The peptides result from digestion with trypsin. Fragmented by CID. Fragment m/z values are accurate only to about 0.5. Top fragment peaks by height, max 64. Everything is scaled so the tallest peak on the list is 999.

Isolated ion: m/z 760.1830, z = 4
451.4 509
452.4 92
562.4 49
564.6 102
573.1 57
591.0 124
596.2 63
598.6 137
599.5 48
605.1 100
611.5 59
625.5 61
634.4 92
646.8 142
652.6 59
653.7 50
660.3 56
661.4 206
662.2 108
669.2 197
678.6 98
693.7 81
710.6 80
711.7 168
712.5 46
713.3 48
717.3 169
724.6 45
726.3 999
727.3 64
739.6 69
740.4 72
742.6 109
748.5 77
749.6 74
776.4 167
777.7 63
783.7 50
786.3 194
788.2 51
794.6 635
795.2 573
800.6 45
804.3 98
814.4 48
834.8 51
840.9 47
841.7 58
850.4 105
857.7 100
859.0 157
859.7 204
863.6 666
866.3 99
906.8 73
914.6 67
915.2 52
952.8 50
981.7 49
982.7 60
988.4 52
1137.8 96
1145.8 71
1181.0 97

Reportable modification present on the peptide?
Yes, record a TMTpro tag on K9 and a TMTpro tag on K22.

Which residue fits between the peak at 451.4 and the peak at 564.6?
gap=113.2; residue=leucine or isoleucine (L/I); residue mass=113.1

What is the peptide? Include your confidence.
ISELDAFLK[TMTpro]EPALNEANLSNLK[TMTpro] (confidence 0.99)

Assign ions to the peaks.
451.4: y1, 564.6: y2, 678.6: y3, 710.6: y10 2+, 794.6: y12 2+, 859.0: y13 2+, 804.3: y16 3+, 776.4: b7, 726.3: b10 2+, 1181.0: b19 2+, 611.5: b6-H2O, 857.7: b13-H2O 2+, 661.4: b9 2+ or y3-NH3, 717.3: y14 3+ or b10-H2O 2+, 866.3: y18 3+ or b13 2+, 452.4: y1 isotope

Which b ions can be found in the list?
b7, b10 and b19.

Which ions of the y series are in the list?
y1, y2, y3, y10, y12, y13 and y16.

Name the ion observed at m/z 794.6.
m/z 794.6 is y12 2+: the last 12 residues (PALNEANLSNLK), charge 2+.